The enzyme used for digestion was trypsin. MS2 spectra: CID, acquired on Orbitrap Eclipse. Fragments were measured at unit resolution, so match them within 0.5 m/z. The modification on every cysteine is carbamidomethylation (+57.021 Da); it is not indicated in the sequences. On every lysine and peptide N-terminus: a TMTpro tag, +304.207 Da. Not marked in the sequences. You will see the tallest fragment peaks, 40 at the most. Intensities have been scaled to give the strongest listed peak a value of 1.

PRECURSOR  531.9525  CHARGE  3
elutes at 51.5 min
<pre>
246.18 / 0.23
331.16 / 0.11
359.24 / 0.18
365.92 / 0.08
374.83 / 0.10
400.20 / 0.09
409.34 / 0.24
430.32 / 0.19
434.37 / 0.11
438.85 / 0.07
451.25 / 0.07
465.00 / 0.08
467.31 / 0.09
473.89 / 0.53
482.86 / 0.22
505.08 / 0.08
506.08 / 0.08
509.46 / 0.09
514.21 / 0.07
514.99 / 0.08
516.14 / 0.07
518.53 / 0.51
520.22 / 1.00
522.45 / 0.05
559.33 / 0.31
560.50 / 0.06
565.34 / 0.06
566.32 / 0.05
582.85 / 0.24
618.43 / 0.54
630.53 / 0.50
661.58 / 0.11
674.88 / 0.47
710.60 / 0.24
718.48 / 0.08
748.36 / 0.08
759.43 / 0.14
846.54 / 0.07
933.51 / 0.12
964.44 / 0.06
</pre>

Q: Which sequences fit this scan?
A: EVQSSEAEALAR (confidence 99%)

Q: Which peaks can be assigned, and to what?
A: {"618.43": "b9^2+", "473.89": "b6-H2O^2+", "518.53": "b7^2+", "630.53": "y6", "674.88": "b10^2+", "559.33": "y5", "710.60": "b11^2+", "582.85": "b8^2+", "246.18": "y2", "482.86": "b6^2+", "430.32": "y4", "359.24": "y3", "759.43": "y7", "933.51": "y9", "434.37": "b1", "374.83": "b4^2+", "467.31": "y9^2+", "509.46": "b7-H2O^2+", "748.36": "b4", "846.54": "y8", "964.44": "b6", "560.50": "y5 M+1", "522.45": "y10-H2O^2+"}

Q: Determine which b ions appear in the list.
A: b1, b4, b6, b7, b8, b9, b10 and b11.

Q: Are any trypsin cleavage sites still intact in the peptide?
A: There are none.

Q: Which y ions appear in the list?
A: y2, y3, y4, y5, y6, y7, y8 and y9.